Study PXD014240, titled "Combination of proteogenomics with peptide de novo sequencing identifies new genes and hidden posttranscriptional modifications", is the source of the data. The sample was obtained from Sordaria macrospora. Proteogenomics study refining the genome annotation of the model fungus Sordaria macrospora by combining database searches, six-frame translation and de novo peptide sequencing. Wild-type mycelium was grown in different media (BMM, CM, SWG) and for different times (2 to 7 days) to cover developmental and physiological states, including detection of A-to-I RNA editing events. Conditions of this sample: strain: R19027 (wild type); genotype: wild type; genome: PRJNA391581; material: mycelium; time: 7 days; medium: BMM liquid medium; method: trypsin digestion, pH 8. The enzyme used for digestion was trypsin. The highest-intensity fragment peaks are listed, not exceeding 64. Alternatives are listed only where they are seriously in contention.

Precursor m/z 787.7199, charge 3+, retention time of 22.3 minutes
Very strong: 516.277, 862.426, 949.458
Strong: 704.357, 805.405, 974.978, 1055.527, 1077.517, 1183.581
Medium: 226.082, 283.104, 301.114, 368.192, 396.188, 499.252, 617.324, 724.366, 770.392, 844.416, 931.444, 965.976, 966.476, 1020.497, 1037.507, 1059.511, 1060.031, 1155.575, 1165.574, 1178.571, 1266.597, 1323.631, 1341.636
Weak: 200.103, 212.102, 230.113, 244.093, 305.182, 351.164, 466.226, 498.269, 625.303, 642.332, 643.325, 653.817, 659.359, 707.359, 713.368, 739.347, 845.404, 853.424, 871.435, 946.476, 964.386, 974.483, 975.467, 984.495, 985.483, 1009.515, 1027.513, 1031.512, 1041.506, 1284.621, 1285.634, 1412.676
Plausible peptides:
1) ENGLGPRPYAQTGASGTSTPNGTK: 0.99
Chemical formula: C98H157N31O37; Calculated monoisotopic mass: 2360.1357 Da; Error: +0.9 ppm; Species: Sordaria macrospora
Fragment ions: internal AQ (200.103), internal PN (212.102), b2-H2O (226.082), internal QT (230.113), b2 (244.093), b3-H2O (283.104), b3 (301.114), y3 (305.182), b4-H2O (396.188), y10-H2O++ (466.226), y5-H2O (498.269), y5-NH3 (499.252), y5 (516.277), y6 (617.324), y14++ (653.817), y7 (704.357), internal PRPYAQ (713.368), b7 (724.366), y8 (805.405), y9-H2O (844.416), y9-NH3 (845.404), y9 (862.426), y10-H2O (931.444), y10 (949.458), y20-NH3++ (965.976), b9-H2O (966.476), y20++ (974.483), b9 (984.495), y11 (1020.497), b10-H2O (1037.507), b10 (1055.527), y12-H2O (1059.511), y12 (1077.517), b11-H2O (1165.574), y13 (1178.571), b11 (1183.581), b12 (1284.621), b12 isotope (1285.634), b13-H2O (1323.631), b13 (1341.636), b14 (1412.676)